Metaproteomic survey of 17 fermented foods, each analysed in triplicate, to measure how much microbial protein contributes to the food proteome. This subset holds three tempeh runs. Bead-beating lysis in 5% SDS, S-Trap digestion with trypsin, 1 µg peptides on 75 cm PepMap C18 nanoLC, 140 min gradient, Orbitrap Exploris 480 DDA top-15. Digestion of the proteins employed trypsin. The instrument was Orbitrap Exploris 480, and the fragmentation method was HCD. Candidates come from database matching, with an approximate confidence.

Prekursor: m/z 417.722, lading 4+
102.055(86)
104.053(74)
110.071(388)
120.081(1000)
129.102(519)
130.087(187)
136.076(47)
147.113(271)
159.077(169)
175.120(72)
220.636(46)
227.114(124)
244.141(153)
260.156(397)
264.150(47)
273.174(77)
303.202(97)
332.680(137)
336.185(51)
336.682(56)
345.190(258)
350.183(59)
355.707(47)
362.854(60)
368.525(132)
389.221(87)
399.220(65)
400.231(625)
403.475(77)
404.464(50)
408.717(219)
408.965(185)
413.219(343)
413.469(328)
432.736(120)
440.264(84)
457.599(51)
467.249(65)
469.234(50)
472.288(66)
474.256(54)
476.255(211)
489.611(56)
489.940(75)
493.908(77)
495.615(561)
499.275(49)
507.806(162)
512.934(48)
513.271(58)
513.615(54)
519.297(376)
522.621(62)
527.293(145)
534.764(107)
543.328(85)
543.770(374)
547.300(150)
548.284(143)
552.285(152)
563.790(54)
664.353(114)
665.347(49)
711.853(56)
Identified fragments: 110.071 immonium H, 120.081 immonium F, 129.102 y1-H2O, 130.087 y1-NH3, 147.113 y1, 220.636 y4 2+, 227.114 b2-NH3, 244.141 b2, 264.150 y5 2+, 303.202 y3, 332.680 y6 2+, 350.183 b7-H2O 2+, 389.221 y7 2+, 400.231 b4, 413.219 parent-H2O 4+, 413.469 parent-H2O 4+ isotope, 432.736 y8 2+, 440.264 y4, 467.249 y9-H2O 2+, 476.255 y9 2+, 527.293 y5, 547.300 b5, 552.285 y11-H2O 2+, 664.353 y6, 711.853 b14 2+
Match: SRVGFST(-h2o)SSLHSHGVK (40%); alternatively SRVGFS(-h2o)TSSLHSHGVK (30%); alternatively SRVGFSTS(-h2o)SLHSHGVK (15%)